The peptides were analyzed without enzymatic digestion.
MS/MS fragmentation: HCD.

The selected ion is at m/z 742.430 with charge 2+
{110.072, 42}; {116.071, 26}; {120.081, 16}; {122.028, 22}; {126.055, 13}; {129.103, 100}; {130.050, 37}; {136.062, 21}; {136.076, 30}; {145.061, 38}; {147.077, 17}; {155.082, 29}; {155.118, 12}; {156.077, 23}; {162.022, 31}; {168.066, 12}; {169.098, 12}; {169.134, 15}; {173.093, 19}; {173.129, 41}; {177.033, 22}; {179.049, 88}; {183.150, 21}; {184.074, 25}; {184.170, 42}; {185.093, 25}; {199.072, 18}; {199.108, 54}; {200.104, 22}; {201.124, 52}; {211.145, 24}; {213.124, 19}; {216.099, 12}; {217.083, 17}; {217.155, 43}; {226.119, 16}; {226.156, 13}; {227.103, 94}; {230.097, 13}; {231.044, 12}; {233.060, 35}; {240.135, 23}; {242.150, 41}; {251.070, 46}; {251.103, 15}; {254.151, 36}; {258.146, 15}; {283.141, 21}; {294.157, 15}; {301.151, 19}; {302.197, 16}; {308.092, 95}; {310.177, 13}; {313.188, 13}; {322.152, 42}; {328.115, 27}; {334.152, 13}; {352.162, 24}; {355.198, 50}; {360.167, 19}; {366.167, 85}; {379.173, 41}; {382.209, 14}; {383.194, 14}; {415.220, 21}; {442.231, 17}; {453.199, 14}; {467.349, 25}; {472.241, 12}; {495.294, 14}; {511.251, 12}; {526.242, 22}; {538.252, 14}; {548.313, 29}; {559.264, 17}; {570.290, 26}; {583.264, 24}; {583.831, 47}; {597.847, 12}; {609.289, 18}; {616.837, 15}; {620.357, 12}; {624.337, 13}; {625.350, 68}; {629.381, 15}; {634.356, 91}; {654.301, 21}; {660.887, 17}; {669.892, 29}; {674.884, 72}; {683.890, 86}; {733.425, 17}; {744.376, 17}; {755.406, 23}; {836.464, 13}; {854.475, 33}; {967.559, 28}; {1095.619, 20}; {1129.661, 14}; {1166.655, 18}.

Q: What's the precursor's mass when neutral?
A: Take the m/z, subtract 1.00728, multiply what remains by 2, and you get 1482.845 Da.

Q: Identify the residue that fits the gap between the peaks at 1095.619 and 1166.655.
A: Delta = 71.036; match: alanine (A) (residue mass 71.037).

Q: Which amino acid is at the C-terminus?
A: It is valine (V).

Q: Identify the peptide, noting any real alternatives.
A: PEKSQGKVLQATVV [99%]

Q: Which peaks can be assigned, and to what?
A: [(217.155, "y2"), (1129.661, "y11"), (629.381, "y12++"), (227.103, "b2"), (355.198, "b3"), (442.231, "b4"), (570.290, "b5"), (755.406, "b7"), (854.475, "b8"), (967.559, "b9"), (1095.619, "b10"), (548.313, "b10++"), (1166.655, "b11"), (583.831, "b11++"), (634.356, "b12++"), (683.890, "b13++"), (836.464, "b8-H2O"), (625.350, "b12-H2O++"), (674.884, "b13-H2O++"), (199.108, "a2"), (733.425, "p-H2O++"), (283.141, "int. QAT-H2O"), (301.151, "int. QAT"), (313.188, "int. LQA")]

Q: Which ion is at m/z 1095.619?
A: The ion at m/z 1095.619 is b10, corresponding to the first 10 residues (PEKSQGKVLQ), charge 1+.

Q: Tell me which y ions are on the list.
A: y2, y11 and y12.

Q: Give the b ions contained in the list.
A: b2, b3, b4, b5, b7, b8, b9, b10, b11, b12 and b13.

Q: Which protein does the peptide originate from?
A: 10 kDa heat shock protein, mitochondrial (Hspe1, Q64433), residues 34 to 47 (shared; other genes: 1).